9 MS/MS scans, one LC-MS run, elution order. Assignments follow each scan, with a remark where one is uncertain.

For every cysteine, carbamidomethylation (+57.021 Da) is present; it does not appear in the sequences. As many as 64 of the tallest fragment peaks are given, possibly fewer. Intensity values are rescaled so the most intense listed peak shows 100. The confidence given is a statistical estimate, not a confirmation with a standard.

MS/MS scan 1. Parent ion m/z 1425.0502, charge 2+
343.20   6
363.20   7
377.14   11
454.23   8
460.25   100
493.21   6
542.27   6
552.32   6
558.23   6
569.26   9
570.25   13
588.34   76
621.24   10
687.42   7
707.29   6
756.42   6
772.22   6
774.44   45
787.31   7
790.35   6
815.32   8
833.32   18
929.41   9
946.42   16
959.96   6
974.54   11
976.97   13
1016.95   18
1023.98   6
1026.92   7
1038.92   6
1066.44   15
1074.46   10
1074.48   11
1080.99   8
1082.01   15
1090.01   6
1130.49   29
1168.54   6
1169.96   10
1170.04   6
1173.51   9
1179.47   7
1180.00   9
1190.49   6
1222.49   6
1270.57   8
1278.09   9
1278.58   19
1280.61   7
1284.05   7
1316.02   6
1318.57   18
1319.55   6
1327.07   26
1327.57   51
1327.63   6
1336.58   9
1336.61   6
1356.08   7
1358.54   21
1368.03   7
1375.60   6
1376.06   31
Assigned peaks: y3 363.20, y4 460.25, y5 588.34, y6 687.42, y7 774.44, y20²⁺ 1179.47, b6 621.24, b8 833.32, b9 946.42, b10 1074.48, y22-H3PO4²⁺ 1222.49, b4-H2O 377.14, b8-H2O 815.32, p-H3PO4²⁺ 1376.06, internal PDIQD 569.26
Proposed sequence: GYSSPEPDIQDS(ph)S(ph)GS(ph)EAQSVKPSTR, probability 60% / GYSSPEPDIQDS(ph)SGS(ph)EAQS(ph)VKPSTR, probability 10% / GYSSPEPDIQDSS(ph)GS(ph)EAQS(ph)VKPSTR, probability 5%
Positional isomers that this scan does not fully resolve.

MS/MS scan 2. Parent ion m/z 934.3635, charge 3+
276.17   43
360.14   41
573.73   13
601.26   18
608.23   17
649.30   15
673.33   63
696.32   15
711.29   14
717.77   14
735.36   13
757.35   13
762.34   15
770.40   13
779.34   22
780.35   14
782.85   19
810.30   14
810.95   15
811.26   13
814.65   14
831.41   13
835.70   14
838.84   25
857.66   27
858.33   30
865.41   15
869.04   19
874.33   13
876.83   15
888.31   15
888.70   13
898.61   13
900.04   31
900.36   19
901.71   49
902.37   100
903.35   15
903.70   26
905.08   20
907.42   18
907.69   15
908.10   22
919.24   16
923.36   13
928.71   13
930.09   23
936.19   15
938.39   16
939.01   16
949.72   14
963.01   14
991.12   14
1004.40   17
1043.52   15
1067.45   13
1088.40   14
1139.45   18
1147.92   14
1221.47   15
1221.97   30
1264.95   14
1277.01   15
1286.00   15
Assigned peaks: y2 276.17, y6 673.33, y18²⁺ 1004.40, y22²⁺ 1221.47, y22³⁺ 814.65, y23²⁺ 1286.00, b3 360.14, y23-H2O²⁺ 1277.01, b7-H3PO4 696.32, b16-H3PO4²⁺ 874.33, p-H3PO4³⁺ 901.71, y22²⁺ M+1 1221.97
Proposed sequence: TEEPLGS(ph)PHPSGT(ph)VES(ph)PGEGPQDTR, probability 35% / TEEPLGS(ph)PHPS(ph)GTVES(ph)PGEGPQDTR, probability 20%
Positional isomers that this scan does not fully resolve.

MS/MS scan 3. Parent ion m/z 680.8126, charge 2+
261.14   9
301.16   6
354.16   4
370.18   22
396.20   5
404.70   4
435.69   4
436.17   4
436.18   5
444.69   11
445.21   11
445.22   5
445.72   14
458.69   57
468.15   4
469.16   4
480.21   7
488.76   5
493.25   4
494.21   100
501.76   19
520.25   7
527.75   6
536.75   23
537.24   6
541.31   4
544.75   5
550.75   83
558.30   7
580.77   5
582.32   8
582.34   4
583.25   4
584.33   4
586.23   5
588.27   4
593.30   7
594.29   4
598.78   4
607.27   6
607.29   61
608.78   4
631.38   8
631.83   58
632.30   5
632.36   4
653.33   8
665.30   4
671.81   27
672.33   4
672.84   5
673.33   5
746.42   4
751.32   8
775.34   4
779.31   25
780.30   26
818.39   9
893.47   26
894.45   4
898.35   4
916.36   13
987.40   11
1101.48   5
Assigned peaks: y2 261.14, y5 582.32, y8 893.47, b3 301.16, b7 779.31, b8 916.36, b8²⁺ 458.69, b9 987.40, b9²⁺ 494.21, b10²⁺ 550.75, b11²⁺ 607.29, b4-H3PO4 370.18, b8-H3PO4 818.39, b8-H2O 898.35, b9-H3PO4²⁺ 445.21, b10-H3PO4²⁺ 501.76, b11-H3PO4²⁺ 558.30, p-H3PO4²⁺ 631.83, p-H2O²⁺ 671.81, internal PDVHA 520.25
Proposed sequence: RGSS(ph)PDVHALLE, probability 95%

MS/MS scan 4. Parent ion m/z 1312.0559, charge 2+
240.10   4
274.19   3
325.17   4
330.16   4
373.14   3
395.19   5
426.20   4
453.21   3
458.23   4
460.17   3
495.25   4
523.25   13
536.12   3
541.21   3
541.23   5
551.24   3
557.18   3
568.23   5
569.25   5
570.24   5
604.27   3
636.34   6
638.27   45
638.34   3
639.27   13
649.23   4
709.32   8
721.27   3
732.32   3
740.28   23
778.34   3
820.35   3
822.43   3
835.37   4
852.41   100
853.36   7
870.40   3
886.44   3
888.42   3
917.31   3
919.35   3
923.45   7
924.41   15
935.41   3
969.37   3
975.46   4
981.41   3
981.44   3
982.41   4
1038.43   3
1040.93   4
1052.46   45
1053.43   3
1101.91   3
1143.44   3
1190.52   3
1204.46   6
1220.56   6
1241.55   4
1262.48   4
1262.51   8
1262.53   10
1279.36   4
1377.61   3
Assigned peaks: y3 330.16, y4 458.23, y8 852.41, y9 923.45, b4 453.21, b5 568.23, b7 740.28, b8 853.36, b9 924.41, b10 981.44, b11 1052.46, b13 1220.56, y5-H2O 569.25, y5-NH3 570.24, b8-H2O 835.37, internal EQD 373.14, internal PEAP 395.19, internal PAEQ 426.20, internal PPAEQ 523.25, internal PPAEQD 638.27, internal PASS(ph)PE 649.23
Proposed sequence: SHVEDGDIAGAPASS(ph)PEAPPAEQDPV, probability 75% / SHVEDGDIAGAPAS(ph)SPEAPPAEQDPV, probability 15%
Positional isomers that this scan does not fully resolve.

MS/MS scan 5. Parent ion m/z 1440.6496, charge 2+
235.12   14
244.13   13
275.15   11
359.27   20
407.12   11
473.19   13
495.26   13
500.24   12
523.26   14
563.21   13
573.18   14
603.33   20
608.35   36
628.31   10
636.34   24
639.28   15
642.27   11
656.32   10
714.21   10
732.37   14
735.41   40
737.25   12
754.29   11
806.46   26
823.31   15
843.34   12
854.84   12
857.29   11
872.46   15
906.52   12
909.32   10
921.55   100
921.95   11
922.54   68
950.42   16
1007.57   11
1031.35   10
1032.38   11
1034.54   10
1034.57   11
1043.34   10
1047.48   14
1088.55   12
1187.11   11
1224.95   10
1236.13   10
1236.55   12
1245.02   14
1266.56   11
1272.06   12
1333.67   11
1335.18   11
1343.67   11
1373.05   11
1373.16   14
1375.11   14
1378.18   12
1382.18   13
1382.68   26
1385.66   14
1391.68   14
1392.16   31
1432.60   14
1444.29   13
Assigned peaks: y8 921.55, y9 1088.55, y22²⁺ 1187.11, b6 737.25, b6-H3PO4 639.28
Proposed sequence: NQS(ph)PTEAEKPASSSLPSS(ph)PPPQLLTR selected as M+1, probability 15% / NQSPTEAEKPASSSLPS(ph)S(ph)PPPQLLTR selected as M+1, probability 10% / NQSPTEAEKPASSS(ph)LPSS(ph)PPPQLLTR selected as M+1, probability 5%
Positional isomers that this scan does not fully resolve.

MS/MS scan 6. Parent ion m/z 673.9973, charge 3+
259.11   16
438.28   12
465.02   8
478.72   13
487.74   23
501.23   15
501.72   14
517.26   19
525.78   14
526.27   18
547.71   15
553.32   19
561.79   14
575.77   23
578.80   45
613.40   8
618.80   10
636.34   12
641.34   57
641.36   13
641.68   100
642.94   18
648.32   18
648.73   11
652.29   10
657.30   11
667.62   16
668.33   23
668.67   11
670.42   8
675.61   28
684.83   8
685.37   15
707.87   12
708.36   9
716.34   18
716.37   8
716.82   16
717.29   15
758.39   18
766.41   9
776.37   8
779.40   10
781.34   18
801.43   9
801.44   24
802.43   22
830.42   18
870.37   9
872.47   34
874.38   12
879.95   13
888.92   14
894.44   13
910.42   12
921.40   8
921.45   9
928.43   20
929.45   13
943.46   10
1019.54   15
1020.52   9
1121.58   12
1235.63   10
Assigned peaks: y7 801.43, y8 872.47, y9 1019.54, y10²⁺ 578.80, y12²⁺ 685.37, b8²⁺ 501.23, b4-H3PO4 438.28, b7-H3PO4 766.41, b9-H3PO4²⁺ 525.78, b10-H3PO4 1121.58, b16-H2O²⁺ 928.43, p-H3PO4³⁺ 641.34, p-NH3³⁺ 668.33, p-H3PO4³⁺ M+1 641.68
Proposed sequence: RVS(ph)LDVNHFAPDELTVK, probability 90%

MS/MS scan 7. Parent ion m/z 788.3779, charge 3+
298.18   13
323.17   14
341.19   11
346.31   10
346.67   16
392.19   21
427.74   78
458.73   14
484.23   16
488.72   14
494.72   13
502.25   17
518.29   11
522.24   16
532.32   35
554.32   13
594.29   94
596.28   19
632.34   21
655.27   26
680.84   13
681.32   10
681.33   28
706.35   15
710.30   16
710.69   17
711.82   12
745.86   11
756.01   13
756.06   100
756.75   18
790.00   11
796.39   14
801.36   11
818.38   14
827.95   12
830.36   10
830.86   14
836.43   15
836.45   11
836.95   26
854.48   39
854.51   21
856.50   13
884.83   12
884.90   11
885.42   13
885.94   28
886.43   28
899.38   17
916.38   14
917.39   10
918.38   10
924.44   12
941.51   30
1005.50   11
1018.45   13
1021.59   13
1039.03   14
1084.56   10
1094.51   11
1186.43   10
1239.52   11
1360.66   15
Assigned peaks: y4 532.32, y7 854.48, y7²⁺ 427.74, y8 941.51, y16²⁺ 885.42, b5 594.29, b9²⁺ 458.73, b12²⁺ 655.27, b13²⁺ 711.82, y11-NH3²⁺ 632.34, y16-H3PO4²⁺ 836.45, b14-H3PO4²⁺ 706.35, internal LSP 298.18
Proposed sequence: HEDLVPPAGS(ph)PELSPPQPLFR, probability 70%

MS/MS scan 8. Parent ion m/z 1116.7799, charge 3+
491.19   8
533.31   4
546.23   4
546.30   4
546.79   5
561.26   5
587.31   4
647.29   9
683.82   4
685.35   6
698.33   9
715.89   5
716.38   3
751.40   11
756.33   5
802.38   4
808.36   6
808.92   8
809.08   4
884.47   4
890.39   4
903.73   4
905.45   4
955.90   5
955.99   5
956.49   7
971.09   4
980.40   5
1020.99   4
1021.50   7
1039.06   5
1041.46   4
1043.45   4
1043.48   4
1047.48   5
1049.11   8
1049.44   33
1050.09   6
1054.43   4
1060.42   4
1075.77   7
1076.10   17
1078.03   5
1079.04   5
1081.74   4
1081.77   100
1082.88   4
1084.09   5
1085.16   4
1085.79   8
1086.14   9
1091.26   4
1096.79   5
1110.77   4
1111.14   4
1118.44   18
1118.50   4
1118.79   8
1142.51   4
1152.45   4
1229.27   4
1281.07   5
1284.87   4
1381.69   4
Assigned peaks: y16²⁺ 955.99, y18²⁺ 1078.03, y19²⁺ 1142.51, p-NH3³⁺ 1110.77, y16²⁺ M+1 956.49
Proposed sequence: EDCFES(ph)ESEDEFYKQSWVLPGEEANSR selected as M+1, probability 20% / EDCFESESEDEFYKQS(ph)WVLPGEEANSR selected as M+1, probability 15% / DGAPFCPECY(ph)FERFSPRCGFCNQPIR selected as M+1, probability 10% / EDCFESES(ph)EDEFYKQSWVLPGEEANSR selected as M+1, probability 10%

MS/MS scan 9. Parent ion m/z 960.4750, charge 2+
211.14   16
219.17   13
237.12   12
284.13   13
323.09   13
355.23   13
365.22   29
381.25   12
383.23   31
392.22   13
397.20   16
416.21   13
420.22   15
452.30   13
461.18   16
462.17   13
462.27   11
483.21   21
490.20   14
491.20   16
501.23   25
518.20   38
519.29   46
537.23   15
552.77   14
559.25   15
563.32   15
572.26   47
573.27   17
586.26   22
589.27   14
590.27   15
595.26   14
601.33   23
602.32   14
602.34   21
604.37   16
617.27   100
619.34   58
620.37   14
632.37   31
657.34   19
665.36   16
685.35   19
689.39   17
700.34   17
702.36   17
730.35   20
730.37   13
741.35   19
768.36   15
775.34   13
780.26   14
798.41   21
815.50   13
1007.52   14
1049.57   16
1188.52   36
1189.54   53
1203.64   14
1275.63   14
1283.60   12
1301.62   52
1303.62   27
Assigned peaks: y2 237.12, y6 619.34, b5 518.20, b6 617.27, b7 730.35, b12 1188.52, b13 1301.62, y6-H2O 601.33, b5-H3PO4 420.22, b6-H3PO4 519.29, b7-H3PO4 632.37, b8-H3PO4 689.39, b13-H3PO4 1203.64, b13-H2O 1283.60, a5 490.20, a6 589.27, internal PIAT 383.23, internal DALP 397.20, internal PS(ph)PV 461.18
Proposed sequence: GPS(ph)PVVLGSQDALPIATAF, probability 90%

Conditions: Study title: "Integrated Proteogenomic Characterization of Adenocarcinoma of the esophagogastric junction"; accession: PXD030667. The origin of the sample is Homo sapiens. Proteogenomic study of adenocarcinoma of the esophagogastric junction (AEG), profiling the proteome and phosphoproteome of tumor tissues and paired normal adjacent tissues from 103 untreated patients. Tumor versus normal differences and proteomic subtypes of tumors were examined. Tissue ground in liquid nitrogen, Triton X-100 lysis, TCA precipitation, trypsin digestion; IMAC phosphopeptide enrichment for phosphoproteome; nanoElute nanoLC on 25 cm C18 column, timsTOF Pro in PASEF mode. The protease here was trypsin.